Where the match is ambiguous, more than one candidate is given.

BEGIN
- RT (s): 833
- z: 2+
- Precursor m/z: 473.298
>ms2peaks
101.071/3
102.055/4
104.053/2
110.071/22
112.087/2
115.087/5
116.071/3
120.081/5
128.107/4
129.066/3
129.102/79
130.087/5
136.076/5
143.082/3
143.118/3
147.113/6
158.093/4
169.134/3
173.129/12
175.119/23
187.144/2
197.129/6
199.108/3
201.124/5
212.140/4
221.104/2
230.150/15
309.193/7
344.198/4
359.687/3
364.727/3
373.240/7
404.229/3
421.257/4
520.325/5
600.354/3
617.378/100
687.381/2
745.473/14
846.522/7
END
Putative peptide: VTKPVFVR (99%)
Mods: none
Elemental formula: C45H76N12O10
Calculated monoisotopic mass: 944.5807 Da
Neutral mass: 944.581 Da
Stretches of unproven order: F6-V7
Fragment annotation: 112.087 R-NH3 immonium, 120.081 F immonium, 158.093 y1-NH3, 169.134 int PV-CO, 173.129 a2, 175.119 y1, 197.129 int PV, 201.124 b2, 212.140 int TK-H2O, 230.150 int TK, 309.193 y5²⁺, 344.198 int PVF, 364.727 y6-NH3²⁺, 373.240 y6²⁺, 404.229 y3-NH3, 421.257 y3, 520.325 y4, 600.354 y5-NH3, 617.378 y5, 745.473 y6, 846.522 y7

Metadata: Digested with trypsin. Fragmentation type: HCD.